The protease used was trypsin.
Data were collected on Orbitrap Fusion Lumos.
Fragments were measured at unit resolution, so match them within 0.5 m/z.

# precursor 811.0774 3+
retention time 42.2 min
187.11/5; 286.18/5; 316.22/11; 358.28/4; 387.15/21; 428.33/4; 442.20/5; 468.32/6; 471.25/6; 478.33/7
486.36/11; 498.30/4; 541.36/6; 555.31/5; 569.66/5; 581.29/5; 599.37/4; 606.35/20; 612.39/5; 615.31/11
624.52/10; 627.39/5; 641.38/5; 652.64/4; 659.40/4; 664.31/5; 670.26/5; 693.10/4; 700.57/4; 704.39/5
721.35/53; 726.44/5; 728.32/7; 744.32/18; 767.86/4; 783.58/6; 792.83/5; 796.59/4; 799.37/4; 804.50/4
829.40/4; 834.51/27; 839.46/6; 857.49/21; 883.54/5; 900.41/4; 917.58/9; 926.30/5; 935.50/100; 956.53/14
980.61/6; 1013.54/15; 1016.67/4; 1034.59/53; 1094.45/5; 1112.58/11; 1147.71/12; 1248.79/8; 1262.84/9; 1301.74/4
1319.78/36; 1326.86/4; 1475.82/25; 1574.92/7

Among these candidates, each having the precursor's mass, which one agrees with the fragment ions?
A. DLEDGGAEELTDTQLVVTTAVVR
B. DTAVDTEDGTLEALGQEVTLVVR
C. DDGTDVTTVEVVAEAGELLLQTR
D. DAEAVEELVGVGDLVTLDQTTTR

Best fit: D

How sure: 99%
Marked peaks:
ion	m/z
b2	187.11
b3	316.22
b4	387.15
y4	478.33
b5	486.36
y5	606.35
b6	615.31
y6-NH3	704.39
y6	721.35
b7-H2O	726.44
b7	744.32
b16(2+)	799.37
y7	834.51
b8-H2O	839.46
b8	857.49
y8-H2O	917.58
y8	935.50
b9	956.53
b10	1013.54
y9-H2O	1016.67
y9	1034.59
b11	1112.58
y10	1147.71
y11	1262.84
y12-H2O	1301.74
y12	1319.78
y14	1475.82
y15	1574.92